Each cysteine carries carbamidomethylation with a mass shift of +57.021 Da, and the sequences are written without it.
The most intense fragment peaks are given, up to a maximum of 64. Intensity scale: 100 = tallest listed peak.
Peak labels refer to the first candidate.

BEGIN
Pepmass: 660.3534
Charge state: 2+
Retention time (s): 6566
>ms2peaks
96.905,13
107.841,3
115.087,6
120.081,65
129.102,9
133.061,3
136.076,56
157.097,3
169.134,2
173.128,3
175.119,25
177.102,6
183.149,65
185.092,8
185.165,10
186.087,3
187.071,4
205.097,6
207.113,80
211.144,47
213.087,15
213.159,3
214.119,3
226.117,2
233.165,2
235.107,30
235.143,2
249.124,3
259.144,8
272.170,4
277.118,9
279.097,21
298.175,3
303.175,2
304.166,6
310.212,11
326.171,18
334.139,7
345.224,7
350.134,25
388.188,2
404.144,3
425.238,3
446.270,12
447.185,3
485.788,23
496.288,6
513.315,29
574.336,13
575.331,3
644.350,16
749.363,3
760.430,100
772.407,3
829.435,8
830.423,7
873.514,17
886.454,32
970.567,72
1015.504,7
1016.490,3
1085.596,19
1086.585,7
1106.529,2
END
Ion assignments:
136.076 → imm. Y
175.119 → y1
183.149 → internal PI-CO
185.092 → internal DP-CO
185.165 → internal IV-CO
207.113 → a2
211.144 → internal PI
213.087 → internal DP
213.159 → internal IV
235.107 → b2
279.097 → internal YD
310.212 → internal PIV
326.171 → internal DPI
345.224 → y3
350.134 → b3
425.238 → internal DPIV
446.270 → y4
447.185 → b4
485.788 → y9^2+
574.336 → y5
760.430 → y7
873.514 → y8
970.567 → y9
1085.596 → y10
First choice: AYDPIVSQTGLR
Confidence in the match: 99%
Modifications: none | Monoisotopic mass: 1318.6881 Da | Mass error: +3.1 ppm | Share of listed intensity explained: 69% | Cleavages seen: 8 of 11 | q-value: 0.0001 | Precursor neutral mass: 1318.692 Da | Order not shown by the fragments: A1-Y2, V6-S7, G10-L11

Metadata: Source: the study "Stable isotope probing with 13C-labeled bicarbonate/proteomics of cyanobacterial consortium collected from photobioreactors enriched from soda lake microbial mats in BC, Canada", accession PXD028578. Stable isotope probing with 13C-bicarbonate combined with metaproteomics was used to follow carbon transfer from the cyanobacterium Candidatus Phormidium alkaliphilum to heterotrophic members of an alkaliphilic soda-lake consortium. Cultures from a stirred photobioreactor received 2% 13C bicarbonate under a 16:8 h light:dark cycle. Samples were taken initially and at the end of each day and night over two days. Experimental condition: organism: cyanobacterial consortium (Candidatus Phormidium alkaliphilum with heterotrophic bacteria); material: cell pellet; treatment: 13C-bicarbonate (2% 13C); setting: stirred photobioreactor, 16:8 h light:dark. Protease: trypsin. Data were collected with HCD fragmentation on Q Exactive.